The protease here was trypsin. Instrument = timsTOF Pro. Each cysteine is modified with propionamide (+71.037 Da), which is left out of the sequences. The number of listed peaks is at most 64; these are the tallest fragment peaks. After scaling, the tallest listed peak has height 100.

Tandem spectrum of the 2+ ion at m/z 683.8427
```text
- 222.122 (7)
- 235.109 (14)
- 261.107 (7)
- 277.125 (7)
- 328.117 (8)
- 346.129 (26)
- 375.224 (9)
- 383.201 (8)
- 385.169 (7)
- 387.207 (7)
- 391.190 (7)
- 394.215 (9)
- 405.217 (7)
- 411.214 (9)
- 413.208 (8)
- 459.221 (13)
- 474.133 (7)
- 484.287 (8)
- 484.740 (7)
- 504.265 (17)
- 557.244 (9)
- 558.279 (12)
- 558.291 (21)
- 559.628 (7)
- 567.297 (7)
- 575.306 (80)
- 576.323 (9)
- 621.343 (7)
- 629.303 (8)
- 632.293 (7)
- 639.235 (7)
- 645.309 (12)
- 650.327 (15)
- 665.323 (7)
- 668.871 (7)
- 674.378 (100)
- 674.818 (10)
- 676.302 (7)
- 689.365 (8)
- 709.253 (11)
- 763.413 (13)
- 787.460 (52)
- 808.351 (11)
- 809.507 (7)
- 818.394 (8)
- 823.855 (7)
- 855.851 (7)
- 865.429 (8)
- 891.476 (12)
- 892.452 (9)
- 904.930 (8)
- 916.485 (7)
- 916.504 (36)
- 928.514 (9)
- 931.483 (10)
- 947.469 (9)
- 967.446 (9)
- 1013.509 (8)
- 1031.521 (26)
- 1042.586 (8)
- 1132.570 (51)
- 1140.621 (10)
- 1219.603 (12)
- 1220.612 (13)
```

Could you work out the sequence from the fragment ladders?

Precursor m/z = 683.8427, charge = 2+, neutral mass = 1365.671 Da.

Here is the y series, read from the C-terminus and starting from water plus a proton (19.018):
y? 375.224: +356.206 = residues not identified by this step
y? 504.265: +129.041 = E
y? 575.306: +71.041 = A
y? 674.378: +99.072 = V
y? 787.460: +113.082 = L/I
y? 916.504: +129.044 = E
y? 1031.521: +115.017 = D
y? 1132.570: +101.049 = T
y? 1219.603: +87.033 = S
Delta mass, final y ion to intact peptide (MH+): 147.08 = F

Together the steps give FSTDELVAE[gap 356.206], with each open stretch written as its mass. Read L as L or I.

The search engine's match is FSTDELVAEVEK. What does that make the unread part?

Gap 356.206 -> VEK (356.206)
Whole peptide: calculated 1365.666 Da, measured 1365.671.

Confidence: very high
Ions assigned:
- y3+, 375.224
- y4+, 504.265
- y5+, 575.306
- y6+, 674.378
- y7+, 787.460
- y8+, 916.504
- y9+, 1031.521
- y10+, 1132.570
- y11+, 1219.603
- b2+, 235.109
- y5-NH3+, 558.279
- y9-H2O+, 1013.509
- y11+ isotope, 1220.612